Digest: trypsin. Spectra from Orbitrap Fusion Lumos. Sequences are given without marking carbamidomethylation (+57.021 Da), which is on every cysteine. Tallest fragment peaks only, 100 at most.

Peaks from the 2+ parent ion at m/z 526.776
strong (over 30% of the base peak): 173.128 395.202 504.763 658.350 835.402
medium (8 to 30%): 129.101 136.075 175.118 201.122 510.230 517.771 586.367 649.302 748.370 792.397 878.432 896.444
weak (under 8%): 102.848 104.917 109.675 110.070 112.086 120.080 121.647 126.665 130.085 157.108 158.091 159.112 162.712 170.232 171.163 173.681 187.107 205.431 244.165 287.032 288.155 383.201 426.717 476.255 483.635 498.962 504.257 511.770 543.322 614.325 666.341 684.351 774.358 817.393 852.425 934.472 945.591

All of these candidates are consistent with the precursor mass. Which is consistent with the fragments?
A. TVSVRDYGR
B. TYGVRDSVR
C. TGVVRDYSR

Candidate A.

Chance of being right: 99%
What each peak is: R-NH3 immonium 112.086 | Y immonium 136.075 | y1-H2O 157.108 | y1-NH3 158.091 | internal-VS-CO 159.112 | a2 173.128 | y1 175.118 | internal-VS 187.107 | b2 201.122 | b3 288.155 | y6²⁺ 383.201 | y3 395.202 | y7²⁺ 426.717 | y8²⁺ 476.255 | y4 510.230 | prec-H2O²⁺ 517.771 | b5 543.322 | y5-NH3 649.302 | b6 658.350 | y6-NH3 748.370 | y7-NH3 835.402 | y7 852.425 | b8 878.432 | y8-NH3 934.472